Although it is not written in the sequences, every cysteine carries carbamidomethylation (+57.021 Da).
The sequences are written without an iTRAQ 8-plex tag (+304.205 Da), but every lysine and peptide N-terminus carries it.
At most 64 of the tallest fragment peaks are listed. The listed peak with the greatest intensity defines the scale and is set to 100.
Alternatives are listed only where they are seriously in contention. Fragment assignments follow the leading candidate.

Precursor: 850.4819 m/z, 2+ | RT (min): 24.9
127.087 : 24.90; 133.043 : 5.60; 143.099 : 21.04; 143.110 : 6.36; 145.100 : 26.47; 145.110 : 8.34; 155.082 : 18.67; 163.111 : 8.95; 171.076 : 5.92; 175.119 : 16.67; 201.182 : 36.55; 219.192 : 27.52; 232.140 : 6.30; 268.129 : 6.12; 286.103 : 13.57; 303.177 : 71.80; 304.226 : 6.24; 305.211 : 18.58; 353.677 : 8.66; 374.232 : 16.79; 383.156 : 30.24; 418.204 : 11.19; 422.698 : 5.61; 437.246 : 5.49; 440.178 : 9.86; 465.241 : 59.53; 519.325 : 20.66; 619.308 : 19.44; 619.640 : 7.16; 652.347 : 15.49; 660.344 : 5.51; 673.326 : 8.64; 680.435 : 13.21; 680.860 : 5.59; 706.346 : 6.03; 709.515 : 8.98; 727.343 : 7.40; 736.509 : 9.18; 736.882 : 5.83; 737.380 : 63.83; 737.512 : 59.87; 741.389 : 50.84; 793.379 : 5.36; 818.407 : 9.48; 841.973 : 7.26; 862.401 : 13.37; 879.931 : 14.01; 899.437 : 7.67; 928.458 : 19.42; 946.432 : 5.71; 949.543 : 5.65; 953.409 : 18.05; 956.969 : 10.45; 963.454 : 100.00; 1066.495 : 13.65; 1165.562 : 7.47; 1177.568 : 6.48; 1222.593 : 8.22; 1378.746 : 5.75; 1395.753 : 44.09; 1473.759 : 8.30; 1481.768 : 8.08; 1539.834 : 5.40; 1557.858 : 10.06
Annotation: y1 +R = 175.119, y2 +G = 232.140, y3 +A = 303.177, y4 +D = 418.204, y9 = 963.454, b1 +K = 737.512, y9-17 = 946.432, a1 = 709.515, precursor-17^2 = 841.973, tag ion = 305.211
Likeliest peptide: KPATFEDAGR
P(correct): 98%
Modifications: only the fixed ones; Formula: C61[13C]14H122N20[15N]2O22; Precursor mass error: -1.3 ppm; Cleavages seen: 5 of 9; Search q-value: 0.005; Neutral mass: 1698.949 Da

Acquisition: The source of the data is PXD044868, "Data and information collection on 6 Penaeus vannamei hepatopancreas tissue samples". Taxonomy: Penaeus vannamei. The sample: material: hepatopancreas; treatment: white spot syndrome virus infection; time: 12 h post infection. Protein cleavage by trypsin. Note that the instrument was Q Exactive HF.